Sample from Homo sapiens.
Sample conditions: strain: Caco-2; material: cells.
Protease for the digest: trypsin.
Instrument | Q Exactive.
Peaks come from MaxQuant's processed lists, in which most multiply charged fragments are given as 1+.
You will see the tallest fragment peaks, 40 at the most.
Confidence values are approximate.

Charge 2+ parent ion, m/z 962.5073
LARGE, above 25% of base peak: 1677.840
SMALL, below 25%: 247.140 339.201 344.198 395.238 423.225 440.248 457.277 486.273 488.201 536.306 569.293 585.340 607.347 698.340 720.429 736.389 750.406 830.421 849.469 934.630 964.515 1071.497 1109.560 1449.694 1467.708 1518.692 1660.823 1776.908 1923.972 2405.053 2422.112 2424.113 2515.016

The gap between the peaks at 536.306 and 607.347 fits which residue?
The separation is 71.041, consistent with alanine (A) at residue mass 71.037.

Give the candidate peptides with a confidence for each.
FVPIQTEEMELAIFEK
Assignment confidence: fairly high, 90%

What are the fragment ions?
1677.840 = y14; 1923.972 = p; 423.225 = y3; 1467.708 = y12; 344.198 = b3; 536.306 = y4; 1660.823 = y14-NH3; 607.347 = y5; 339.201 = internal PIQ; 830.421 = y14-H2O++; 849.469 = y7; 1449.694 = y12-H2O; 585.340 = b5; 440.248 = internal PIQT; 720.429 = y6; 457.277 = b4; 569.293 = internal PIQTE; 1776.908 = y15; 698.340 = internal PIQTEE; 488.201 = internal QTEE; 247.140 = b2; 1109.560 = y9